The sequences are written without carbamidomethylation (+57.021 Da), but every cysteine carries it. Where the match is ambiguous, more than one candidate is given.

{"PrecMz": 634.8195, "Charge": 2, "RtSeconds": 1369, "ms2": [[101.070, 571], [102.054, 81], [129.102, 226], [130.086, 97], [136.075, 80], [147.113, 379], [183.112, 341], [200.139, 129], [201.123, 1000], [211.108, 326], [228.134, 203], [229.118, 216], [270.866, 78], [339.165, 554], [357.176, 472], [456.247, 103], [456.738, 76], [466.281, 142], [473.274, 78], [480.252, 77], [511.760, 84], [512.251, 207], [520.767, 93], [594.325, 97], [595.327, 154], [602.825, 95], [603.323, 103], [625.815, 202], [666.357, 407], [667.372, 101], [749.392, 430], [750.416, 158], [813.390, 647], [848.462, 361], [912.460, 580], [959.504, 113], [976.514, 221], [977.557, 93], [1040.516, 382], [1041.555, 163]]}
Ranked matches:
1) EVQVM(ox)AERYK, 0.99
Modifications: oxidation on M5
Elemental formula: C54H89N15O18S
Monoisotopic mass: 1267.6231 Da
Error: +1.1 ppm
Matched intensity: 83%
Cleavages seen: 7 of 9
From protein: NACHT, LRR and PYD domains-containing protein 2 (NLRP2, Q9NX02)
Protein positions: 181-190
Organism: Homo sapiens
Residues the ladder does not order: E1-V2, R8-Y9
Fragment matches: 101.07: Imm-Q, 102.05: a_1, 129.10: y_1-H2O, 130.09: y_1-NH3, 136.08: Imm-Y, 147.11: y_1, 200.14: int VQ-CO, 201.12: a_2, 211.11: b_2-H2O, 228.13: int VQ, 229.12: b_2, 339.17: b_3-H2O, 357.18: b_3, 456.25: b_4, 456.74: y_7^2, 466.28: y_3, 511.76: y_8-H2O^2, 512.25: y_8-NH3^2, 520.77: y_8^2, 595.33: y_4, 625.82: p-H2O^2, 666.36: y_5, 749.39: y_6-CH4SO, 813.39: y_6, 848.46: y_7-CH4SO, 912.46: y_7, 1040.52: y_8

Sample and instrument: Biological source: Homo sapiens. The digest was prepared with trypsin. The fragmentation method was HCD.